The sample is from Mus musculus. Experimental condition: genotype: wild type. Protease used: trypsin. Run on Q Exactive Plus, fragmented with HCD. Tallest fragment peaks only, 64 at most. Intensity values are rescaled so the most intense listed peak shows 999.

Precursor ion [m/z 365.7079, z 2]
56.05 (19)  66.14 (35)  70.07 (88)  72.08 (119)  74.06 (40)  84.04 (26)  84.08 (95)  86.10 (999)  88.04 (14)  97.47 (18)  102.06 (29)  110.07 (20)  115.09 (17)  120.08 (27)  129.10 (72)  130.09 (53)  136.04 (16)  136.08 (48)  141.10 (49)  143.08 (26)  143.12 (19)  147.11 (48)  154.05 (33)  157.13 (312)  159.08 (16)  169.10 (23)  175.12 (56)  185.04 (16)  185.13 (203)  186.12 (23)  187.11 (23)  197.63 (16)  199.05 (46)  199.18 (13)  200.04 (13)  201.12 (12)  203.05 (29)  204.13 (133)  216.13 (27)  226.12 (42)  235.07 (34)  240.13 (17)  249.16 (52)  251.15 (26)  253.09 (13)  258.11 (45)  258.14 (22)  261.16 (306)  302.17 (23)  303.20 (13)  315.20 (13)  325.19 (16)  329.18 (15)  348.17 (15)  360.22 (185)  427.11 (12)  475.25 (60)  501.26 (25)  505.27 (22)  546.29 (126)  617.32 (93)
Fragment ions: immonium V (72.08), immonium K-NH3 (84.08), immonium L/I (86.10), int AA-CO (115.09), y(1)-H2O (129.10), y(1)-NH3 (130.09), int AA (143.08), y(1) (147.11), a(2) (157.13), b(2) (185.13), y(2)-H2O (186.12), y(2)-NH3 (187.11), y(2) (204.13), y(3) (303.20), y(4) (475.25), y(5) (546.29), y(6) (617.32)
Possible identities:
  LAAD[Carbamidomethyl]VGK [60%]
  LAADVGK[Carbamidomethyl] [10%]
  something else [30%]
The fragments leave the site open.
Observed mass: 729.401 Da